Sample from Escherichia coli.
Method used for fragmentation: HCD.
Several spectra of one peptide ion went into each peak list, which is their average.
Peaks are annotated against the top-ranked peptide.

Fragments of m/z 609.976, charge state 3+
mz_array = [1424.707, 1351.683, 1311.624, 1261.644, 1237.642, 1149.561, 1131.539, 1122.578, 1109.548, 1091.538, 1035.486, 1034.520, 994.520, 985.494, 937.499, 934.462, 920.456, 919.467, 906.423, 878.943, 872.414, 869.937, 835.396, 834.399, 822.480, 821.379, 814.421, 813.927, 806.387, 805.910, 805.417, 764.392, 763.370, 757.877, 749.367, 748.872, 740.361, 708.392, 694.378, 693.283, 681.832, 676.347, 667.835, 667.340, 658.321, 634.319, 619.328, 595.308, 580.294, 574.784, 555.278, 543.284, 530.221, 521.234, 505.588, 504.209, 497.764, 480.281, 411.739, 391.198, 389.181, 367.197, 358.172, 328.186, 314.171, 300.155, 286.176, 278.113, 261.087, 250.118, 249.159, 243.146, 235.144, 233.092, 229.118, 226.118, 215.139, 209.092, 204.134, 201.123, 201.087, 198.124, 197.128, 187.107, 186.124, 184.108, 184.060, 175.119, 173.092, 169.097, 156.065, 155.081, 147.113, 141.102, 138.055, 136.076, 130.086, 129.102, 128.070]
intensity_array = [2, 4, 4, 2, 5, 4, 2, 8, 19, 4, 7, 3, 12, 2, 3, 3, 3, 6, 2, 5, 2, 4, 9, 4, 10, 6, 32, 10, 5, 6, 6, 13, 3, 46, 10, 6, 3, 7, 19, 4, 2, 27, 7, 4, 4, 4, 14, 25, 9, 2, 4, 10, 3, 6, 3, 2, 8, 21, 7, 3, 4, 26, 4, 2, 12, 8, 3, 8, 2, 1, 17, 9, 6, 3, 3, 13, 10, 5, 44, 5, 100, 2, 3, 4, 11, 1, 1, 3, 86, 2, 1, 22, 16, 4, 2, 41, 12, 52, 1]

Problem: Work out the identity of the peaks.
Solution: 147.113 is y1 +K | 204.134 is y2 +G | 367.197 is y3 +Y | 480.281 is y4 +L | 595.308 is y5 +D | 694.378 is y6 +V | 411.739 is y7++ +K | 937.499 is y8 +N[+0.9840] | 994.520 is y9 +G | 497.764 is y9++ | 1109.548 is y10 +D | 555.278 is y10++ | 1237.642 is y11 +K | 619.328 is y11++ | 1351.683 is y12 +N | 676.347 is y12++ | 757.877 is y13++ +Y | 505.588 is y13+++ | 814.421 is y14++ +I | 543.284 is y14+++ | 878.943 is y15++ +E | 201.087 is b2 +AE | 314.171 is b3 +I | 834.399 is b7 | 129.102 is y1-H2O | 130.086 is y1-NH3 | 186.124 is y2-H2O | 187.107 is y2-NH3 | 1091.538 is y10-H2O | 667.340 is y12-H2O++ | 667.835 is y12-NH3++ | 748.872 is y13-H2O++ | 749.367 is y13-NH3++ | 805.910 is y14-NH3++ | 869.937 is y15-H2O++ | 173.092 is a2 | 286.176 is a3 | 201.123 is int. DL-CO | 229.118 is int. DL | 243.146 is int. NK | 250.118 is int. YN-CO | 278.113 is int. YN | 328.186 is int. VDL | 358.172 is int. NKD | 391.198 is int. IYN | 521.234 is int. YNKD | 136.076 is imm Y

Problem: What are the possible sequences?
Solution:
#1 AEIYNKDGN[+0.9840]KVDLYGK (prob. 0.99)